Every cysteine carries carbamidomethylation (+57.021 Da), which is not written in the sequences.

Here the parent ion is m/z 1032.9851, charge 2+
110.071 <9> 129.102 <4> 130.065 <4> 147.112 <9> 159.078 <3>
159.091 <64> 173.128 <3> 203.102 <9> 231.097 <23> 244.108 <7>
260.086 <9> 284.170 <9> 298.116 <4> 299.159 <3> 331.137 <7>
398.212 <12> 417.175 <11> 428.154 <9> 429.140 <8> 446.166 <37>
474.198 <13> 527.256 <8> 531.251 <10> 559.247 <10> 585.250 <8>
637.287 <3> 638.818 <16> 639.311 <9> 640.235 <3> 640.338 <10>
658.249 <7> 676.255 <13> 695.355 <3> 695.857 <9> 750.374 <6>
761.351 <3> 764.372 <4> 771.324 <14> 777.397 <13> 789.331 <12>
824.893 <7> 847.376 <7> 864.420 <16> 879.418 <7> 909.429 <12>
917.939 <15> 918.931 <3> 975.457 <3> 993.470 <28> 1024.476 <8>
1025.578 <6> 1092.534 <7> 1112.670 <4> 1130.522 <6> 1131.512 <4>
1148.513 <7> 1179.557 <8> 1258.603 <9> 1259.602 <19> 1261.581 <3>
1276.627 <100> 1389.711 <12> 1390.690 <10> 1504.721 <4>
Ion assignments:
147.112 → y1
284.170 → y2
398.212 → y3
527.256 → y4
640.338 → y5
777.397 → y6
864.420 → y7
993.470 → y8
1092.534 → y9
1179.557 → y10
1276.627 → y11
638.818 → y11 2+
1389.711 → y12
695.355 → y12 2+
1504.721 → y13
824.893 → y15 2+
917.939 → y16 2+
231.097 → b2
417.175 → b3
474.198 → b4
676.255 → b6
789.331 → b7
129.102 → y1-H2O
975.457 → y8-H2O
1258.603 → y11-H2O
1259.602 → y11-NH3
909.429 → y16-NH3 2+
658.249 → b6-H2O
771.324 → b7-H2O
203.102 → a2
1024.476 → prec-NH3 2+
244.108 → internal WG
260.086 → internal GSD
331.137 → internal WGS
446.166 → internal WGSD
637.287 → internal PSVESH
110.071 → Imm-H
159.091 → Imm-W
Top hit: TEWGSDLPSVESHLENHK
Match probability: 99%
Close rivals: none close
Mods: none; Chemical formula: C89H133N25O32; Mass error: +0.4 ppm; Intensity explained: 79%; Bonds covered: 16 of 17; Source protein: Dystonin (DST, Q03001); Protein's organism: Homo sapiens; Precursor neutral mass: 2063.956 Da; Order not shown by the fragments: T1-E2

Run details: This sample is of Homo sapiens origin. Conditions of this sample: run type: fraction series; strain: HCCLM3; material: cells; health: hepatocellular carcinoma; method: Q Exactive, data-dependent LC-MS/MS. Frag. method: HCD.